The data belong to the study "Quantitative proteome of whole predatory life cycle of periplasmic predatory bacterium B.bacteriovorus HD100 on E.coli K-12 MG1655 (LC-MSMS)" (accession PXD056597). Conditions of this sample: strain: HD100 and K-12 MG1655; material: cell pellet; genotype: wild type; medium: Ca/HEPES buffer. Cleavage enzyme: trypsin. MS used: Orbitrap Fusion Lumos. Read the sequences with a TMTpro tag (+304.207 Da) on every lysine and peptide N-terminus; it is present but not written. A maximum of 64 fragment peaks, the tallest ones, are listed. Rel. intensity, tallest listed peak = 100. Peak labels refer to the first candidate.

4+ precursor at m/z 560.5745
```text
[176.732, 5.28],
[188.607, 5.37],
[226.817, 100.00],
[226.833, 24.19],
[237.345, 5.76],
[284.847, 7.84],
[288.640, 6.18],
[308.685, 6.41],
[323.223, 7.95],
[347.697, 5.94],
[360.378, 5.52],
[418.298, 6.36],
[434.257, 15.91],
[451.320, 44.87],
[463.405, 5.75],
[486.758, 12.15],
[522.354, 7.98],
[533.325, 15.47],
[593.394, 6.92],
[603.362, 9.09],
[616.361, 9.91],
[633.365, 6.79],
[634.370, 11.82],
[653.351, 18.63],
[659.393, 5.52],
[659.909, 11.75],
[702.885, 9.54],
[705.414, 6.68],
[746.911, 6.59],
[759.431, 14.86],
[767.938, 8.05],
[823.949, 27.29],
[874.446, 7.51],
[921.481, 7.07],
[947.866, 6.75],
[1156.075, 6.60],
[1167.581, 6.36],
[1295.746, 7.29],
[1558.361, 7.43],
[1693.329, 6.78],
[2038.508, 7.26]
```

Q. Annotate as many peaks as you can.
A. 434.257 (b1) | 451.320 (y1) | 522.354 (y2) | 533.325 (b2) | 593.394 (y3) | 603.362 (y8^2) | 616.361 (b3-H2O) | 634.370 (b3) | 653.351 (b9^2) | 659.909 (y9^2) | 702.885 (b10^2) | 705.414 (b4) | 759.431 (b11^2) | 767.938 (y11^2) | 823.949 (b12^2) | 921.481 (b6)

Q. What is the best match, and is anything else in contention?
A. EVTASEIDRVIEAAK - 99%

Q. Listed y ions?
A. y1, y2, y3, y8, y9 and y11.

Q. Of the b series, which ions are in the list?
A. b1, b2, b3, b4, b6, b9, b10, b11 and b12.

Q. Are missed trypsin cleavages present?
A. 1 (after R9).

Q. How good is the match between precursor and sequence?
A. Compared with the calculated m/z (560.5752), the error amounts to -1.2 ppm.